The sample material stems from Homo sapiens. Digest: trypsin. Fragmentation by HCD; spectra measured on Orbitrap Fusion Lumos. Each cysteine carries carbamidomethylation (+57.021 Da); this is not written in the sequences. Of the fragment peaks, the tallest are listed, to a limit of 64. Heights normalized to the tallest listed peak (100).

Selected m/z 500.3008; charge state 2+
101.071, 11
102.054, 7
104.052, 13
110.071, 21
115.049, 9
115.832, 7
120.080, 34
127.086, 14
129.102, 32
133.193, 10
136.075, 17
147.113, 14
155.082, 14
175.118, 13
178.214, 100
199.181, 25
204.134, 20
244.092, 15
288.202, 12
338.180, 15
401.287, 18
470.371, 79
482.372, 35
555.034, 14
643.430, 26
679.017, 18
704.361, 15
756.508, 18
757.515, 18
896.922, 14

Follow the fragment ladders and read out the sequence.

Neutral mass 998.587 Da (precursor m/z 500.3008, 2+).

The y-ion series, read from the C-terminus, with a start of 19.018 (water plus a proton):
y1 175.118: +156.100 = R
y2 288.202: +113.084 = L/I
y3 401.287: +113.085 = L/I
y(n) 643.430: +242.143 = a gap that fits E + L/I, or K + N (order open)
y(n) 756.508: +113.078 = L/I
From the last y ion to the intact peptide (MH+): 243.09 = a gap that fits D + Q, or E + N, or G + W (order open)

These singly charged ions give only part of the sequence: [243.09 Da]L[242.143 Da]LLR. L is written for L/I.

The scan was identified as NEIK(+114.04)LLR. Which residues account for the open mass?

243.09 Da is NE, whose residues add up to 243.086.
242.143 Da is K(+114.04), whose residues add up to 242.138.
Its calculated mass is 998.587 Da, and the precursor gives 998.587.

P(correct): 90%
Alternatives: NELK(+114.04)ILR (5%)
Matched peaks (first sequence): 643.430 -> y4; 401.287 -> y3; 756.508 -> y5; 244.092 -> b2; 175.118 -> y1; 288.202 -> y2; 102.054 -> imm(E)